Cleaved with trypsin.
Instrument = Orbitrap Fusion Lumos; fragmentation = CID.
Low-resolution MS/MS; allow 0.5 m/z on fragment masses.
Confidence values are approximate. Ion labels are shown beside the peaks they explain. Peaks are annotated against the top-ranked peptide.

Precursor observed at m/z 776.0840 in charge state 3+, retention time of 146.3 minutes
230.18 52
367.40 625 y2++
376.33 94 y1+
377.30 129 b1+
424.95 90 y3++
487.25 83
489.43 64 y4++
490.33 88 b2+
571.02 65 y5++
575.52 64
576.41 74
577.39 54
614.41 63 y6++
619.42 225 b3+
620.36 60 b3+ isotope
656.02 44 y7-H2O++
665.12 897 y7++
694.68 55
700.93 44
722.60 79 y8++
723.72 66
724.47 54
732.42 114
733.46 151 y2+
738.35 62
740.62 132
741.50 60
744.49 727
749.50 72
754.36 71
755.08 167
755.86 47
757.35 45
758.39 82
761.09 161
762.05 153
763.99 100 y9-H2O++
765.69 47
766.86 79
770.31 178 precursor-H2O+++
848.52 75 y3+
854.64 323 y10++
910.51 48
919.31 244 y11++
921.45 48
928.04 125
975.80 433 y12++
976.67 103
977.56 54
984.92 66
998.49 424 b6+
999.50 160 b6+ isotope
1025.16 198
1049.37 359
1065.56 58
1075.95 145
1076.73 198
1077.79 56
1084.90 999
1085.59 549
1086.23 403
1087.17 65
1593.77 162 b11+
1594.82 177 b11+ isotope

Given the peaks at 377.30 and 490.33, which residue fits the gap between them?
The two peaks differ by 113.03; this matches leucine or isoleucine (L/I), residue mass 113.08.

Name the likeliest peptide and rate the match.
(+229.16)-FLEYTDTSYEDK(+229.16)K(+229.16) (99%)

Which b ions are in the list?
b1, b2, b3, b6 and b11.

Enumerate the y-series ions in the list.
y1, y2, y3, y4, y5, y6, y7, y8, y10, y11 and y12.

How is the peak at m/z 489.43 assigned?
Assignment for m/z 489.43: y4++, i.e. the last 4 residues (EDKK), charge 2+.

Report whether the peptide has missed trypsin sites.
1: after K12.